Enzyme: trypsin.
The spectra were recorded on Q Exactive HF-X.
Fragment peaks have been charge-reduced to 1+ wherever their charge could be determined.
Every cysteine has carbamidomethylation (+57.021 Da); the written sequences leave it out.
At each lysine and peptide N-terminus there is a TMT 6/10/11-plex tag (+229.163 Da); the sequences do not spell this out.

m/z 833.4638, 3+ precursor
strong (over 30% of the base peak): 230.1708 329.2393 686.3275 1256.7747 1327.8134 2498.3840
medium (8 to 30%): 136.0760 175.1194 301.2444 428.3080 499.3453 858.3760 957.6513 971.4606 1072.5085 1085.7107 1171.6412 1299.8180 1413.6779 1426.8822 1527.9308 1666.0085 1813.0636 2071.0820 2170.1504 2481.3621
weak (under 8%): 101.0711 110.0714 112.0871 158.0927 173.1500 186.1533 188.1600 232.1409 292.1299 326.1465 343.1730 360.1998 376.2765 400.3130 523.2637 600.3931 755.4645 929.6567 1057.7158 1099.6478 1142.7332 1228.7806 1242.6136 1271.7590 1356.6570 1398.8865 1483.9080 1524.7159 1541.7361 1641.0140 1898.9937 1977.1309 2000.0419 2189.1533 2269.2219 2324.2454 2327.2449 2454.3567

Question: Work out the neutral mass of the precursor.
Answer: The calculation (m/z − 1.00728) × 3 returns 2497.370 Da.

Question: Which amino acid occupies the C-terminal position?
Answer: Arginine, i.e. R.

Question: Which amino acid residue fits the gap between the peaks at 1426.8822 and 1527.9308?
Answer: The gap equals 101.0486 and corresponds to threonine (T), which has a residue mass of 101.0477.

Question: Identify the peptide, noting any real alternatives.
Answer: VVATKQGNAVTLGDYYQGR - 99%

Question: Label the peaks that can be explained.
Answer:
imm. Q 101.07
imm. R-NH3 112.09
imm. Y 136.08
y(1)-NH3 158.09
y(1) 175.12
intact tag 230.17
y(2) 232.14
internal-YQ 292.13
a(1) 301.24
b(1) 329.24
y(3)-NH3 343.17
y(3) 360.20
a(2) 400.31
b(2) 428.31
b(3) 499.35
y(4) 523.26
b(4) 600.39
y(5) 686.33
b(11)-H2O²⁺ 755.46
y(7) 858.38
a(5) 929.66
b(5) 957.65
y(8) 971.46
a(6) 1057.72
y(9) 1072.51
b(6) 1085.71
b(7) 1142.73
a(8) 1228.78
y(11) 1242.61
b(8) 1256.77
a(9) 1299.82
b(9) 1327.81
y(12) 1356.66
a(10) 1398.89
y(13) 1413.68
b(10) 1426.88
y(14)-NH3 1524.72
b(11) 1527.93
y(14) 1541.74
b(12) 1641.01
b(14) 1813.06
y(15) 1898.99
y(16) 2000.04
y(17) 2071.08
y(18) 2170.15
precursor 2498.38

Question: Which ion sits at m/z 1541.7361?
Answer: The ion y(14) accounts for m/z 1541.7361: the last 14 residues (QGNAVTLGDYYQGR), charge 1+.